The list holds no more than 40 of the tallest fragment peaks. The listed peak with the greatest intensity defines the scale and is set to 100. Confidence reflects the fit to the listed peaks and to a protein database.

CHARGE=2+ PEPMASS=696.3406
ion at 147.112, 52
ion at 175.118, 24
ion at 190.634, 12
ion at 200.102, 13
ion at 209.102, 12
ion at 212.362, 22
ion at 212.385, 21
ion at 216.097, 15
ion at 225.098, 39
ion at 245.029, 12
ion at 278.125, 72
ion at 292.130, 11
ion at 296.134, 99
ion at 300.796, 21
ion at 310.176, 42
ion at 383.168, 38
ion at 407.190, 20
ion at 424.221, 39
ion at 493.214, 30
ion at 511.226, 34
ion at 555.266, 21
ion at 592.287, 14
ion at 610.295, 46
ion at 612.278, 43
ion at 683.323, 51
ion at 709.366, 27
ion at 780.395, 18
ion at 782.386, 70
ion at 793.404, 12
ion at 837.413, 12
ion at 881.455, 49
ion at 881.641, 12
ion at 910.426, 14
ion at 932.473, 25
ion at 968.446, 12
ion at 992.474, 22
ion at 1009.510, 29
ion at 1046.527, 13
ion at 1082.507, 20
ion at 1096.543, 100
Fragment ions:
- 147.112: y1
- 310.176: y2
- 424.221: y3
- 555.266: y4
- 612.278: y5
- 683.323: y6
- 782.386: y7
- 881.455: y8
- 1009.510: y9
- 1096.543: y10
- 296.134: b3
- 383.168: b4
- 511.226: b5
- 610.295: b6
- 709.366: b7
- 780.395: b8
- 837.413: b9
- 968.446: b10
- 1082.507: b11
- 407.190: y3-NH3
- 992.474: y9-NH3
- 278.125: b3-H2O
- 493.214: b5-H2O
- 592.287: b6-H2O
- 209.102: internal AH
- 216.097: internal SQ
- 225.098: internal HS
Ranking:
* SAHSQVVAGMNYK	firm
Precursor error: +0.2 ppm
Share of listed intensity explained: 83%
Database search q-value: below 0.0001

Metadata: This sample is of Rattus norvegicus origin. The study asks how long-term dietary disulfiram changes the liver proteome in relation to its anti-obesity effects. Male Sprague-Dawley rats were fed standard diet alone or supplemented with a low or high dose of disulfiram for 12 weeks (8 per group). Livers were analysed by label-free proteomics. Sample details: strain: Sprague-Dawley; material: liver; treatment: none (standard diet alone); dose: 0 mg/kg body weight; medium: standard diet; time: 12 weeks. Enzyme: trypsin. Acquisition details: instrument Q Exactive, fragmentation HCD.